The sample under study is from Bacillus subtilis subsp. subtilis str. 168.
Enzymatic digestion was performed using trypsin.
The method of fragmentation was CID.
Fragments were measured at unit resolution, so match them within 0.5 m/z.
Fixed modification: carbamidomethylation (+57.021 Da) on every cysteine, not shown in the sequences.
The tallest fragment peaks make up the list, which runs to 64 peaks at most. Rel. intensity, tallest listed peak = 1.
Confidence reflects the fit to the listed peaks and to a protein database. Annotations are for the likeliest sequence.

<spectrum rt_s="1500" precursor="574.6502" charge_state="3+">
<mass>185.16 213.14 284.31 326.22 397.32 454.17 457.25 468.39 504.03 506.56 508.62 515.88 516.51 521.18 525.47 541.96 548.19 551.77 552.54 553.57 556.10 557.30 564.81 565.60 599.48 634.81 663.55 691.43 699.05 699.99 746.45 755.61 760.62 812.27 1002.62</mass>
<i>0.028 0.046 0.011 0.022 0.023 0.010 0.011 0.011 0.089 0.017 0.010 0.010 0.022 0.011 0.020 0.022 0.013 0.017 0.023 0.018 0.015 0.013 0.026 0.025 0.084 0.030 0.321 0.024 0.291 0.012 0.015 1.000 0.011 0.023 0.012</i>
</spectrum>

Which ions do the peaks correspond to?
755.61 is y17(2+) | 663.55 is y15(2+) | 699.05 is y16(2+) | 504.03 is y17(3+) | 599.48 is y13(2+) | 213.14 is b2 | 634.81 is y14(2+) | 185.16 is a2 | 564.81 is b13(2+) | 691.43 is y7 | 397.32 is b4 | 812.27 is y18(2+) | 541.96 is y18(3+) | 516.51 is b12(2+) | 326.22 is b3 | 525.47 is b6

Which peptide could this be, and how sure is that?
1. VIIAGAGGAAHLPGM[Oxidation]TAAK: 95%

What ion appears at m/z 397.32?
m/z 397.32 corresponds to b4, i.e. the first 4 residues (VIIA), charge 1+.

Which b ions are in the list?
b2, b3, b4, b6, b12 and b13.

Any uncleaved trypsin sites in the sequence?
Missed sites: 0.